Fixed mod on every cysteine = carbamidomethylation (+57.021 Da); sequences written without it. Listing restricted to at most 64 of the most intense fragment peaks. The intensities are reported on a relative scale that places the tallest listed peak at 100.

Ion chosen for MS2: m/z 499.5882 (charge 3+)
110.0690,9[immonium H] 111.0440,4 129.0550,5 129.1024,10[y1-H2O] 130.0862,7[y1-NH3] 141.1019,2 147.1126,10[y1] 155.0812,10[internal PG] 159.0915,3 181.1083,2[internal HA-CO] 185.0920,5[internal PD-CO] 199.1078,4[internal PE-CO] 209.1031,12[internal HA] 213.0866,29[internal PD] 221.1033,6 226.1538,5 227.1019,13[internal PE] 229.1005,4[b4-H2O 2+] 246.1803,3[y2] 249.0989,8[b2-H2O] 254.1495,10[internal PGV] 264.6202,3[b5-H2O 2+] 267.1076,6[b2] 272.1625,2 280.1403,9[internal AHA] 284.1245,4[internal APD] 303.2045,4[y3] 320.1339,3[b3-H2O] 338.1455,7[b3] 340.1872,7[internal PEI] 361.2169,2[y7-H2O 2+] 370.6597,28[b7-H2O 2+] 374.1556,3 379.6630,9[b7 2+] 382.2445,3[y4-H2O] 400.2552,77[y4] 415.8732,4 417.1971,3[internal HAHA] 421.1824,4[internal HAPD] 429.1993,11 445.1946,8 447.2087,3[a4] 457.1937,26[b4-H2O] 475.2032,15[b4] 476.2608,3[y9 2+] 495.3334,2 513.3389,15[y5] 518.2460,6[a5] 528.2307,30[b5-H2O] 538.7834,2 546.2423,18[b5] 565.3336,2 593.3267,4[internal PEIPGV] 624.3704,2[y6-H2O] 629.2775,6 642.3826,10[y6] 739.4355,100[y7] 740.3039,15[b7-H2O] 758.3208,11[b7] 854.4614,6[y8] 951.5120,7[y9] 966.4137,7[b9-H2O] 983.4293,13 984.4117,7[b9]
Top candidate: EHAHAPDPEIPGVK (confident)
Elemental formula: C66H101N19O21; Calculated monoisotopic mass: 1495.7419 Da; Intensity explained: 88%; Backbone bonds with an ion: 12 of 13; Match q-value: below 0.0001; Species: Sordaria macrospora; Precursor neutral mass: 1495.743 Da; Order not fixed by the main ion series: E1-H2

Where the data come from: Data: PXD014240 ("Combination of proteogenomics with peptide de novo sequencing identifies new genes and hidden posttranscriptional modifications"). The sample was prepared from Sordaria macrospora. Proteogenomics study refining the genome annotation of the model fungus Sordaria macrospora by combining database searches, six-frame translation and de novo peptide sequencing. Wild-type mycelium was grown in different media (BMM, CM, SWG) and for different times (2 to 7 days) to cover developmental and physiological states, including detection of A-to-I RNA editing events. Conditions of this sample: strain: R19027 (wild type); genotype: wild type; genome: PRJNA391581; material: mycelium; time: 7 days; medium: BMM liquid medium; method: trypsin digestion, pH 8. Digested with trypsin.